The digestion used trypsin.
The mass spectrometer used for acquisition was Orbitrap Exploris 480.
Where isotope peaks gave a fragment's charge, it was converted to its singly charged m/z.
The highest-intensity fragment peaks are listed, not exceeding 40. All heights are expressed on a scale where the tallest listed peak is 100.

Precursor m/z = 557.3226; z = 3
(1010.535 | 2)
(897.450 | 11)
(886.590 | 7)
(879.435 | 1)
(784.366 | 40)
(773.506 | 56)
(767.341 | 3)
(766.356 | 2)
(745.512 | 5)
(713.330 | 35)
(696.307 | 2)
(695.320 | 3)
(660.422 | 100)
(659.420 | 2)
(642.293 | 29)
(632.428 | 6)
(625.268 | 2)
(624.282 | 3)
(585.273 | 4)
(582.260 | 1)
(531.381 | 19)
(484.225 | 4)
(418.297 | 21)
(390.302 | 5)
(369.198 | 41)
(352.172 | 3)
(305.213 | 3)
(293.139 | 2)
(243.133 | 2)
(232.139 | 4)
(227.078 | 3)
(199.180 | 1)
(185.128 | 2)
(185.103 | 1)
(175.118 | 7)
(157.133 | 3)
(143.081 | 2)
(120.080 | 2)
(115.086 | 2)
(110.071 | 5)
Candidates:
- [+304.2071]-ILEILAAGTDHGR - 0.99
Formula: C67[13C]7H125N19[15N]2O22; Calculated mass: 1668.9484 Da; Mass error: -1.4 ppm; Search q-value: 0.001; Precursor neutral mass: 1668.946 Da
Fragment assignments:
175.118: y_1+
232.139: y_2+
369.198: y_3+
185.103: y_3++
484.225: y_4+
585.273: y_5+
293.139: y_5++
642.293: y_6+
713.330: y_7+
784.366: y_8+
897.450: y_9+
1010.535: y_10+
418.297: b_1+
531.381: b_2+
660.422: b_3+
773.506: b_4+
886.590: b_5+
352.172: y_3-NH3+
624.282: y_6-H2O+
625.268: y_6-NH3+
695.320: y_7-H2O+
696.307: y_7-NH3+
766.356: y_8-H2O+
767.341: y_8-NH3+
879.435: y_9-H2O+
390.302: a_1+
632.428: a_3+
745.512: a_4+
115.086: int. AA-CO
143.081: int. AA
157.133: int. LA-CO
185.128: int. LA
243.133: int. LE
110.071: immonium H
305.213: intact tag